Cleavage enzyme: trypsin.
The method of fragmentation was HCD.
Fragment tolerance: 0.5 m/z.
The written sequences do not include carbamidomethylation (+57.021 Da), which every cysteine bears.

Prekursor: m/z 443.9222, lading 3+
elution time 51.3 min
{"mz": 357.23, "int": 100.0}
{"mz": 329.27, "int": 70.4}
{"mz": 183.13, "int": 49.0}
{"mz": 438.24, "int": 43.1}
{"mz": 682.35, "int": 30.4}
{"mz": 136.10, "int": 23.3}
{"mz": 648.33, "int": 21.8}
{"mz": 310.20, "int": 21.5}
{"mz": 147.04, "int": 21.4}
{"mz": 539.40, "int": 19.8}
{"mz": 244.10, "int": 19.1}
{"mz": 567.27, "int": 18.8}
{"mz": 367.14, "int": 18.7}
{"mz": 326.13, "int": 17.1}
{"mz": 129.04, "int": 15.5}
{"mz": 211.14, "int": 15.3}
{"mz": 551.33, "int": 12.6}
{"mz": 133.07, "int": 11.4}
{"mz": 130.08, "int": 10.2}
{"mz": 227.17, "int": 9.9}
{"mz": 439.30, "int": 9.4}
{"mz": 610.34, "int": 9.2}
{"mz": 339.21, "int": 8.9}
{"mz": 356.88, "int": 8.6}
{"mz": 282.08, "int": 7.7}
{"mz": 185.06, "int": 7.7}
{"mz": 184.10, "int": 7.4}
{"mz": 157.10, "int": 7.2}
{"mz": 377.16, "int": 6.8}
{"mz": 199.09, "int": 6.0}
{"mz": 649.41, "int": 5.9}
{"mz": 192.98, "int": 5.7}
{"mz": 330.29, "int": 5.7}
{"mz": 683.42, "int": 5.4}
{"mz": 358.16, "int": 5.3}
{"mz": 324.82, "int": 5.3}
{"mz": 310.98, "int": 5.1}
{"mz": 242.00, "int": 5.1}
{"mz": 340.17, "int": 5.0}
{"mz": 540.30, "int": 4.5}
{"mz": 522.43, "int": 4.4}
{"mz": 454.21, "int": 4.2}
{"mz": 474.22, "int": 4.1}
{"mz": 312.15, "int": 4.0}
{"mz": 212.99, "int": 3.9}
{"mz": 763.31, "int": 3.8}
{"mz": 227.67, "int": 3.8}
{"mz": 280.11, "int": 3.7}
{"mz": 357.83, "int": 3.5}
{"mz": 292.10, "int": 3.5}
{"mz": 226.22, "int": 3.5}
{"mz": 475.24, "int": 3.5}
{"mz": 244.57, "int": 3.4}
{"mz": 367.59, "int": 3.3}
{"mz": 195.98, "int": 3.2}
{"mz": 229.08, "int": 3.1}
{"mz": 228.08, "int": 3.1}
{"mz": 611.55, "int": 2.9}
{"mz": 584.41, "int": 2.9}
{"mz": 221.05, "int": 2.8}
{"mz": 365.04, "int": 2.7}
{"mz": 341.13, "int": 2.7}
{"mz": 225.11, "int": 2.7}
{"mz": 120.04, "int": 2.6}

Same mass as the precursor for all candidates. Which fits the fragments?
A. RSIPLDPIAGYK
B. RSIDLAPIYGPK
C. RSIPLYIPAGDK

Chosen: A (RSIPLDPIAGYK).

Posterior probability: 0.99
Fragment matches:
a1 or y1-H2O	129.04
imm Y	136.10
y1	147.04
b2-NH3	227.17
b2	244.10
y2-H2O	292.10
y2	310.20
y6 2+	324.82
a3	329.27
b3-H2O	339.21
b3	357.23
y3	367.14
y4	438.24
y4 13C	439.30
b4	454.21
y5	551.33
b5	567.27
y6	648.33
y6 13C	649.41
b6	682.35
b6 13C	683.42
y7	763.31